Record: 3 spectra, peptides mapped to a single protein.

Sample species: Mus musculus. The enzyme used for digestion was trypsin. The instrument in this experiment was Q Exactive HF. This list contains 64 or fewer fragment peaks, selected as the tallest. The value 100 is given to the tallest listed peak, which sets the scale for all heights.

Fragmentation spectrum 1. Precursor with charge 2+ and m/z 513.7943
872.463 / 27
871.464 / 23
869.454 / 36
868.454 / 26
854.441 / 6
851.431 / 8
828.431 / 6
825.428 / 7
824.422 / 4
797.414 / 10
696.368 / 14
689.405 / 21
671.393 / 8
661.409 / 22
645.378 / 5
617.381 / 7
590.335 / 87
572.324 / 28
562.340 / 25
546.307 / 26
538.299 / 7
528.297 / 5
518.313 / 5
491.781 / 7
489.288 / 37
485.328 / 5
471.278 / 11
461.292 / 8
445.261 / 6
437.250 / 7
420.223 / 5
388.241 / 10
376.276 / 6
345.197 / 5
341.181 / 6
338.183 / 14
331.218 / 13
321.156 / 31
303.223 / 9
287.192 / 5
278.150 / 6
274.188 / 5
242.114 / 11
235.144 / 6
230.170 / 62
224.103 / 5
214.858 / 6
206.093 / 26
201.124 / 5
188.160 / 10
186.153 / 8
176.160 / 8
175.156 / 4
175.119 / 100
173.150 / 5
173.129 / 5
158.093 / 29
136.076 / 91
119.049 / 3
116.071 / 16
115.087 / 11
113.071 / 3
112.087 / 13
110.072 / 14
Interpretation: (tmt)-TGTTVYR
P(correct): 99%
Peak identities: y1 at 175.119; y2 at 338.183; y3 at 437.250; y4 at 538.299; y6 at 696.368; b1 at 331.218; b2 at 388.241; b3 at 489.288; b4 at 590.335; b5 at 689.405; y1-17 at 158.093; y2-17 at 321.156; y3-17 at 420.223; b3-18 at 471.278; b4-18 at 572.324; b5-18 at 671.393; a1 at 303.223; a3 at 461.292; a4 at 562.340; a5 at 661.409; internal-TV-28 at 173.129; internal-TV at 201.124; imm(R-17) at 112.087; imm(Y) at 136.076; cleaved tag at 230.170

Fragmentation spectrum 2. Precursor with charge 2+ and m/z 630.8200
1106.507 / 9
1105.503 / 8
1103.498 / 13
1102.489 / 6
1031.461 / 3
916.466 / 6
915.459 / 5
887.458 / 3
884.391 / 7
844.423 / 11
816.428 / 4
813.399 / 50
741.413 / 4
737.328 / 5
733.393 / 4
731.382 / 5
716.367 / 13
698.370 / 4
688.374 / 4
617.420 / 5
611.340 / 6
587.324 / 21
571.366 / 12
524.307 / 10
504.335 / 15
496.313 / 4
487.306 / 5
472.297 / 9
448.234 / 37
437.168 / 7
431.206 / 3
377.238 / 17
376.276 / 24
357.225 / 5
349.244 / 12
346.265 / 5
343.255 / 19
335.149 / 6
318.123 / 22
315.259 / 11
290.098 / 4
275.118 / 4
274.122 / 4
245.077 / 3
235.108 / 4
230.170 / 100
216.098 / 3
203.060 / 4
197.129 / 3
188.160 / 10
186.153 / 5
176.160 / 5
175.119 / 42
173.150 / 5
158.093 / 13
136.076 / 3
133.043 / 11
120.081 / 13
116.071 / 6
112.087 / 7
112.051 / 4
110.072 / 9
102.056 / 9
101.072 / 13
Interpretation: (tmt)-FFSSDIC(cam)R
P(correct): 99%
Peak identities: y1 at 175.119; y2 at 335.149; y3 at 448.234; y6 at 737.328; y7 at 884.391; b1 at 377.238; b2 at 524.307; b3 at 611.340; b4 at 698.370; b5 at 813.399; y1-17 at 158.093; y2-17 at 318.123; y3-17 at 431.206; a1 at 349.244; a2 at 496.313; internal-SSD at 290.098; internal-FSSD at 437.168; imm(R-17) at 112.087; imm(F) at 120.081; imm(C(cam)) at 133.043; cleaved tag at 230.170

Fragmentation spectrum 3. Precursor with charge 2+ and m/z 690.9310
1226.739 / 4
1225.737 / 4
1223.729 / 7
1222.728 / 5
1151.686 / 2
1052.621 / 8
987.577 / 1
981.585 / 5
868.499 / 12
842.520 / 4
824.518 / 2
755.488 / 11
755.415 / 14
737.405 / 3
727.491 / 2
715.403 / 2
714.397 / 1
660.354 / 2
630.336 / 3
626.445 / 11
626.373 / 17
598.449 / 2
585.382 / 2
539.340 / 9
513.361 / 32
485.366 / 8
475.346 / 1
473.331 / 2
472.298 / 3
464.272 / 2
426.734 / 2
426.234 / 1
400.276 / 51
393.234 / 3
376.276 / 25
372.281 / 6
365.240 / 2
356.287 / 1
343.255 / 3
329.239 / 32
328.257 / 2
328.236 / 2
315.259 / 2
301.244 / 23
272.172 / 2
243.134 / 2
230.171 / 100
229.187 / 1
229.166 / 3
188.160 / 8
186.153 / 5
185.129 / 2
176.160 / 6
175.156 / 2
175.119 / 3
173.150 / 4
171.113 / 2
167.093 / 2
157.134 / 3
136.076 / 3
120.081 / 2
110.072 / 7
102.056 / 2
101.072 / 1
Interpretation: (tmt)-VAIIESYK(tmt)
P(correct): 99%
Peak identities: y1 at 376.276; y2 at 539.340; y3 at 626.373; y4 at 755.415; y5 at 868.499; y6 at 981.585; y7 at 1052.621; b1 at 329.239; b2 at 400.276; b3 at 513.361; b4 at 626.445; b5 at 755.488; b6 at 842.520; y4-18 at 737.405; b7-18 at 987.577; a1 at 301.244; a2 at 372.281; a3 at 485.366; a4 at 598.449; a5 at 727.491; internal-AI-28 at 157.134; internal-AI at 185.129; internal-IE at 243.134; imm(E) at 102.056; imm(Y) at 136.076; cleaved tag at 230.171

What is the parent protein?
Platelet glycoprotein 4 (Cd36, Q08857).

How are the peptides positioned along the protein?
TGTTVYR (57-63), VAIIESYK (224-231), FFSSDICR (266-273).

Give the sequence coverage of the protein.
5% of the sequence (23 out of 472 residues).